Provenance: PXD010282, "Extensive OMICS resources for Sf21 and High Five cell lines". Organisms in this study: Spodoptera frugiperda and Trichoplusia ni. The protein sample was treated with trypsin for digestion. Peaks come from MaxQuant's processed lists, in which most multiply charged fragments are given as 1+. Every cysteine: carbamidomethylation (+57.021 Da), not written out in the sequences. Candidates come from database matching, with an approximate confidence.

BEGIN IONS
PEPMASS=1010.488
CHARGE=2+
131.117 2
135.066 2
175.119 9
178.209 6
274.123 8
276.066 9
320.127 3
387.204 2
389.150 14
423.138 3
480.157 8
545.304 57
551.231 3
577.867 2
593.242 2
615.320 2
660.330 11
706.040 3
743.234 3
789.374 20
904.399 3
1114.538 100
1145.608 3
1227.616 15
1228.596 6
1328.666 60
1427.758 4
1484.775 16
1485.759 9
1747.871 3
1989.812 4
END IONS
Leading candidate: LCDFGVTLPLDEN(+0.98)GVVDR
Match confidence: 99%
Lower-ranked matches: none found
Modifications: deamidation on N13 | Matched intensity: 86% | Neutral mass: 2018.961 Da | Residues the ladder does not order: L1-C2, P9-L10, G14-D17
Peaks accounted for:
175.119: y1
274.123: b2
276.066: int. CD
389.150: b3
480.157: int. CDFG
545.304: y5
593.242: b5
660.330: y6
789.374: y7
904.399: y8
1114.538: y10
1227.616: y11
1328.666: y12
1427.758: y13
1484.775: y14